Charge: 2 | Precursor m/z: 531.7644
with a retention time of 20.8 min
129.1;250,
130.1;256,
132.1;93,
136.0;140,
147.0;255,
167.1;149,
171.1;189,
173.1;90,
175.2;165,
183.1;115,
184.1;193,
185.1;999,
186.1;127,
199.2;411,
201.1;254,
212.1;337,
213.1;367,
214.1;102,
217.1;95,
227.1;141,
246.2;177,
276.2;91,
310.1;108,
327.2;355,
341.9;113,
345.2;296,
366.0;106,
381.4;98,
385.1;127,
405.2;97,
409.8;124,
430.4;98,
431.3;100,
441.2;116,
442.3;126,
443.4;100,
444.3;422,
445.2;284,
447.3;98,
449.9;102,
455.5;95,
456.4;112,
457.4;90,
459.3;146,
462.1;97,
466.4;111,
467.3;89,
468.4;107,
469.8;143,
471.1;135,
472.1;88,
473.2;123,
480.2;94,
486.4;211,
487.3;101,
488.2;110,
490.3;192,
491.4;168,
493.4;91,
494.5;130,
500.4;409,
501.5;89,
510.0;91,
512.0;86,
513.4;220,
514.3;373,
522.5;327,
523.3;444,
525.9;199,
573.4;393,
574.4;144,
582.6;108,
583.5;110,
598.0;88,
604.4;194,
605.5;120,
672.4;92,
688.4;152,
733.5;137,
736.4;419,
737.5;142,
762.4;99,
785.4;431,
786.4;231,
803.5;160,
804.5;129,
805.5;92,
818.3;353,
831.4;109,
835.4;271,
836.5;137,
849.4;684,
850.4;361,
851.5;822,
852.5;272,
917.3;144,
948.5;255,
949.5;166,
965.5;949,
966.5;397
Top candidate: PNDYEVGLR
Match probability: 0.99
Mods: none
Formula: C46H71N13O16
Mass error: +0.1 ppm
Bond coverage: 7 of 8
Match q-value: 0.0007
Protein match: Valine--tRNA ligase (valS, B8I0I1)
Observed mass: 1061.514 Da
Specificity: one end was not made by the enzyme
Peak identities: 136.0 (Imm-Y), 175.2 (y1), 184.1 (a2), 212.1 (b2), 310.1 (b3-NH3), 327.2 (b3), 345.2 (y3), 444.3 (y4), 473.2 (b4-NH3), 522.5 (prec-H2O++), 573.4 (y5), 574.4 (y5 13C), 736.4 (y6), 737.5 (y6 13C), 851.5 (y7), 852.5 (y7 13C), 948.5 (y8-NH3), 949.5 (y8-NH3 13C), 965.5 (y8), 966.5 (y8 13C)

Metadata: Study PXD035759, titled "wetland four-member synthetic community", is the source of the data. The sample: organism: Ruminiclostridium cellulolyticum + Desulfovibrio vulgaris + Methanospirillum hungatei + Methanosaeta concilii; strain: H10 + Hildenborough + JF-1 + GP6; material: cells (quad-culture cell pellet); medium: modified VM medium with 10 g/L cellulose. Digestion protease: trypsin. Which instrument and fragmentation? LTQ Orbitrap Elite and HCD. Expect fragment mass errors of up to 0.5 m/z.